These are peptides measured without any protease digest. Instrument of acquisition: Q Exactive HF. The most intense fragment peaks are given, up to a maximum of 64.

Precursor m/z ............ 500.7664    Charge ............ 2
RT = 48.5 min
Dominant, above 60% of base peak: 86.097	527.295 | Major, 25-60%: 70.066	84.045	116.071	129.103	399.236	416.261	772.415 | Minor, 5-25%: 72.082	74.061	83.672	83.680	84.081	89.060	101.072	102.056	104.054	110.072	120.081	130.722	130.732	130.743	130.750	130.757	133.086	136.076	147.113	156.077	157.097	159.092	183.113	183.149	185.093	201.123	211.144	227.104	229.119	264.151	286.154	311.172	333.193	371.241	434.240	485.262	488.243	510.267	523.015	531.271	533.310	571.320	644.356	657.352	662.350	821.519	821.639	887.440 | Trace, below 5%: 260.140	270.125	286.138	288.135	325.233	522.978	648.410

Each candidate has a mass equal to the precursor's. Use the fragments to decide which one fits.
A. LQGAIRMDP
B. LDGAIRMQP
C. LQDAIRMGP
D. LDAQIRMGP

Final answer: B, LDGAIRMQP.

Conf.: 99%
Fragment annotation: 116.071 y1 | 531.271 y4 | 644.356 y5 | 772.415 y7 | 887.440 y8 | 229.119 b2 | 286.138 b3 | 227.104 y2-NH3 | 201.123 a2 | 70.066 immonium P | 84.045 immonium Q-NH3 | 86.097 immonium L/I | 101.072 immonium Q | 104.054 immonium M
Apparently also in the isolation window: RELQPSEEVTWK, charge 3, m/z 501.26; its peaks: 147.113 y1 | 286.154 b2 | 333.193 y2 | 399.236 b3 | 434.240 y3 | 527.295 b4 | 533.310 y4 | 662.350 y5